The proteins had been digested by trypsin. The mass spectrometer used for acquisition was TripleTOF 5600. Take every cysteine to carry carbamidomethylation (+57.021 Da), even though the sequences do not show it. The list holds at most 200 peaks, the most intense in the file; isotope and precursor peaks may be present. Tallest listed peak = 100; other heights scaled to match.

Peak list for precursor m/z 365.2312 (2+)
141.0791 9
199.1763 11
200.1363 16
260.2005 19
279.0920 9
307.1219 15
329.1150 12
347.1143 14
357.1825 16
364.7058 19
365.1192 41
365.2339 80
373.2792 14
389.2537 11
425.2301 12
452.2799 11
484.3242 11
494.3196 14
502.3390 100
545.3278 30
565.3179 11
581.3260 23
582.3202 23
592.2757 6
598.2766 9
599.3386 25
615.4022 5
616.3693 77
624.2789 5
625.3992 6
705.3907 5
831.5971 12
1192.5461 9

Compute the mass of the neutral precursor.
728.448 Da. Working: subtract the proton mass 1.00728 from the m/z, then multiply by 2.

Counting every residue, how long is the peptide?
Its length is 7 residues.

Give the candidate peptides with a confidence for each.
LAGDLIK (probable)

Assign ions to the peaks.
260.2005 is y2, 357.1825 is b4, 373.2792 is y3, 545.3278 is y5, 599.3386 is y6-17, 616.3693 is y6

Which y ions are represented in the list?
y2, y3, y5 and y6.